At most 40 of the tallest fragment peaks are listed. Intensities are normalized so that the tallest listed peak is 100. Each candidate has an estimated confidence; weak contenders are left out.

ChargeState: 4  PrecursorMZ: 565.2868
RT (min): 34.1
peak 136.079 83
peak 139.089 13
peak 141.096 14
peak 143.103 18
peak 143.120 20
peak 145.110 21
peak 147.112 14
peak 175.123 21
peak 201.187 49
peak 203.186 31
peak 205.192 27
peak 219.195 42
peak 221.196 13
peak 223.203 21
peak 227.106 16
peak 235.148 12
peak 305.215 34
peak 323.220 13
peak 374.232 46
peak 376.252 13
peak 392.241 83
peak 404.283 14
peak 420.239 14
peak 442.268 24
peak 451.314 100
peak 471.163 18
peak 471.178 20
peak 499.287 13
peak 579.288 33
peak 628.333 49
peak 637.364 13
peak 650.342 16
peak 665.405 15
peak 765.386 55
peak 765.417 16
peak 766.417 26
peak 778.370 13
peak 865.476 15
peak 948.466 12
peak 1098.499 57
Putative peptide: [iTRAQ8plex]-HGEPEEDLVGLQAFQER [90%]
Calculated monoisotopic mass: 2257.1282 Da
Precursor mass error: -4.5 ppm
Bonds covered: 7 of 16
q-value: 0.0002
Measured neutral mass: 2257.118 Da
Stretches of unproven order: P4-D7, L8-V9, G10-L11, Q12-A13, F14-R17
Explained peaks:
peak 136.079 83 "?"
peak 139.089 13 "?"
peak 141.096 14 "?"
peak 143.103 18 "?"
peak 143.120 20 "?"
peak 145.110 21 "?"
peak 147.112 14 "?"
peak 175.123 21 "?"
peak 201.187 49 "?"
peak 203.186 31 "?"
peak 205.192 27 "?"
peak 219.195 42 "?"
peak 221.196 13 "?"
peak 223.203 21 "?"
peak 227.106 16 "?"
peak 235.148 12 "?"
peak 305.215 34 "?"
peak 323.220 13 "?"
peak 374.232 46 "?"
peak 376.252 13 "?"
peak 392.241 83 "?"
peak 404.283 14 "?"
peak 420.239 14 "?"
peak 442.268 24 "b1"
peak 451.314 100 "?"
peak 471.163 18 "?"
peak 471.178 20 "?"
peak 499.287 13 "b2"
peak 579.288 33 "y4"
peak 628.333 49 "b3"
peak 637.364 13 "?"
peak 650.342 16 "?"
peak 665.405 15 "?"
peak 765.386 55 "?"
peak 765.417 16 "?"
peak 766.417 26 "?"
peak 778.370 13 "y6"
peak 865.476 15 "?"
peak 948.466 12 "y8"
peak 1098.499 57 "b7"

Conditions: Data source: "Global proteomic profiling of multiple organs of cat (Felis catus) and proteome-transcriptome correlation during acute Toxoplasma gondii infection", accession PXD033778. Species of origin: Felis catus. Conditions of this sample: time: 7 days post-infection. Protease used: trypsin. The mass spectrometer used for acquisition was TripleTOF 5600.